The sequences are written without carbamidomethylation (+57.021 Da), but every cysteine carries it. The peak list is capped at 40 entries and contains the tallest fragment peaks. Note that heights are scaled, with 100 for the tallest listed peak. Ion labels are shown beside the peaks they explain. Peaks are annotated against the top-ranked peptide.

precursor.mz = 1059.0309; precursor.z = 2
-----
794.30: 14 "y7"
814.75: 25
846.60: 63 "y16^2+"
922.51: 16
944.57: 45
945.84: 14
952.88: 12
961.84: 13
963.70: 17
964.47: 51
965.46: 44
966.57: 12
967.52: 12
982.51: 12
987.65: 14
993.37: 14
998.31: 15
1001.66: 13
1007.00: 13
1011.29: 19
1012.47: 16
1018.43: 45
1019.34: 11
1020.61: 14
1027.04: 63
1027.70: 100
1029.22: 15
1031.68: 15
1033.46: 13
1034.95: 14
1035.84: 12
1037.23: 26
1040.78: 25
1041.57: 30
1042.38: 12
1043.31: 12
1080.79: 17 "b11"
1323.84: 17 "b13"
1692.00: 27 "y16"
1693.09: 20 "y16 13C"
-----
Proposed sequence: AIIQPGGSIKDQDSIDM[Oxidation]ANK
Confidence: probable
Mods: oxidation on M17 | Formula: C88H149N25O33S | Theoretical neutral mass: 2116.0470 Da | Bonds covered: 3 of 19 | Source protein: Bifunctional purine biosynthesis protein PurH (purH, P67543) | Position in protein: 458-477 | Species: Staphylococcus aureus | Precursor neutral mass: 2116.047 Da

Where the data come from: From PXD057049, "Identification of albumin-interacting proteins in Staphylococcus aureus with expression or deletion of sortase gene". The sample was prepared from Staphylococcus aureus. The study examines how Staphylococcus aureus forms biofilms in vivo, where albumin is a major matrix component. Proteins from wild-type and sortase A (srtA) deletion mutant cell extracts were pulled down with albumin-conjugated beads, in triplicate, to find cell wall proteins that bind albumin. Conditions of this sample: genotype: srtA deletion; treatment: albumin bait; extract: albumin pull-down. The digestion used trypsin. Which instrument and fragmentation? LTQ Orbitrap Elite and CID. Fragment m/z values are accurate only to about 0.5.